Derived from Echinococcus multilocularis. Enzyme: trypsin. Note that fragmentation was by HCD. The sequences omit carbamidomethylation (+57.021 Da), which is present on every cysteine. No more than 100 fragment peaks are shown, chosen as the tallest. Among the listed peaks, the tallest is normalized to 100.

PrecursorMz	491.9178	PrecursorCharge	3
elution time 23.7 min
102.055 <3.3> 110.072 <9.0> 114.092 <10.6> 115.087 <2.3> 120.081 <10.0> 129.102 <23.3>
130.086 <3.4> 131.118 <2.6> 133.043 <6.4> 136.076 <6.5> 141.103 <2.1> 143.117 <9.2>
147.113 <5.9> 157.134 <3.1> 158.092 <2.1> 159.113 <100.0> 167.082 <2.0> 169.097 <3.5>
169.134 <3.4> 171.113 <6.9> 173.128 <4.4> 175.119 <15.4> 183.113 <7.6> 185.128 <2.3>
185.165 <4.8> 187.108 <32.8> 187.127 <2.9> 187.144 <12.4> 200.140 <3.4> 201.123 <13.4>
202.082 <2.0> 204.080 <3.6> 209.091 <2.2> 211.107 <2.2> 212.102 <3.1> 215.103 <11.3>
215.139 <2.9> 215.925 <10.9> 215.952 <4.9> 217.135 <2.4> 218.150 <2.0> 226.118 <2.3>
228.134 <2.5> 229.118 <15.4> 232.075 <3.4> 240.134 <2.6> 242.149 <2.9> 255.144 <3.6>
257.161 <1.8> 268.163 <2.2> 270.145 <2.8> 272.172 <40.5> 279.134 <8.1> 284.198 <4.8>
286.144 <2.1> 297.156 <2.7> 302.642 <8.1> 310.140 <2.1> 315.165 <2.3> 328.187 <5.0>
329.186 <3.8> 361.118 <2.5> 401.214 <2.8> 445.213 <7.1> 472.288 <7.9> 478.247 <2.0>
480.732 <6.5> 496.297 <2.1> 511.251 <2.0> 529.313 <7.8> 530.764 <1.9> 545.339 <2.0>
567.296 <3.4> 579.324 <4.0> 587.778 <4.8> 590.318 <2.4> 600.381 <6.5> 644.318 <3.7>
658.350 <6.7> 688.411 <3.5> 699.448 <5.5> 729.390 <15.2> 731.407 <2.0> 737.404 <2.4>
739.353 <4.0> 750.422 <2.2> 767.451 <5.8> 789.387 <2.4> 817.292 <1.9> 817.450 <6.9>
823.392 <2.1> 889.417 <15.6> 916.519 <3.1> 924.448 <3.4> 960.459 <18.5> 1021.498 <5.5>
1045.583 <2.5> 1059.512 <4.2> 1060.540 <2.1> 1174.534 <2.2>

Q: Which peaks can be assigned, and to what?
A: 175.119 y(1), 272.172 y(2), 401.214 y(3), 529.313 y(4), 658.350 y(5), 729.390 y(6), 889.417 y(7), 445.213 y(7)^2, 960.459 y(8), 480.732 y(8)^2, 1059.512 y(9), 587.778 y(10)^2, 644.318 y(11)^2, 187.108 b(2), 158.092 y(1)-NH3, 255.144 y(2)-NH3, 169.097 b(2)-H2O, 159.113 a(2), 143.117 int. VA-CO, 171.113 int. VA, 201.123 int. LD-CO, 204.080 int. AC-CO, 229.118 int. LD, 232.075 int. AC, 361.118 int. CAE, 102.055 E immonium, 133.043 C(cam) immonium

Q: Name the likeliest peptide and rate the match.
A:
* SVLDVACAEKEPR: 0.99
Probably co-isolated: VDIQPTEDFKER [z=3] - 215.103 b(2), 328.187 b(3), 579.324 y(4), 823.392 y(6), 924.448 y(7), 1021.498 y(8)